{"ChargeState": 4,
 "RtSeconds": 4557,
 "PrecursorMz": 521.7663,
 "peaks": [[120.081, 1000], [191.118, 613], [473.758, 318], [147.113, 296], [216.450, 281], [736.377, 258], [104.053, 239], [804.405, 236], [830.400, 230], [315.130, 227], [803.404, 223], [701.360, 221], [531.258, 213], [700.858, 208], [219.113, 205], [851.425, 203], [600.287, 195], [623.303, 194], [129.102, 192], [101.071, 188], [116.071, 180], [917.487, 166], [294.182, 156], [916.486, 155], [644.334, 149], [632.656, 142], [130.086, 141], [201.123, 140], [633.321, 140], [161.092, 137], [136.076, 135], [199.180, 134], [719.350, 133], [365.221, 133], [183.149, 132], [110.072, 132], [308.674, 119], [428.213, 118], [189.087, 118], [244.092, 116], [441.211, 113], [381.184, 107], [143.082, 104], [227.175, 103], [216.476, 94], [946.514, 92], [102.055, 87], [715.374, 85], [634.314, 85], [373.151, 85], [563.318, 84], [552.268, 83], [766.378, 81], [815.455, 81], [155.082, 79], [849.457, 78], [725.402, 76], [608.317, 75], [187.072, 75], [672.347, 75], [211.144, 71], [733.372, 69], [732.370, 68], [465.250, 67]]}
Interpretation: STPPGLMGCDNIHRLPFTK (confidence 90%)
Modified residues: none; Molecular formula: C91H146N26O26S2; Calculated monoisotopic mass: 2083.0343 Da; Precursor error: +0.9 ppm; Intensity explained: 33%; Cleavages seen: 6 of 18; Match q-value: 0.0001; Protein match: Rho GTPase activating protein 32 (Arhgap32, S4R2G6); Position in protein: 69-87; Order not shown by the fragments: S1-T2, G5-L6, C9-T18
Peaks accounted for:
147.113	y1
672.347	y11^2
700.858	y12^2
766.378	y13^2
851.425	y15^2
632.656	y17^3
189.087	b2
129.102	y1-H2O
130.086	y1-NH3
116.071	y2-NH3^2
294.182	y5-H2O^2
161.092	a2
104.053	imm M
110.072	imm H
120.081	imm F
701.360	y12^2 M+1

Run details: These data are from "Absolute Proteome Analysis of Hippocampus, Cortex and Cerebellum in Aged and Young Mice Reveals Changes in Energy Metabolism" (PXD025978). Sample organism: Mus musculus. Recorded for this sample: strain: C57BL/10J; extract: SDS lysate, MED FASP LysC and trypsin digest. Digestion enzyme: trypsin. Setup: Q Exactive HF, HCD.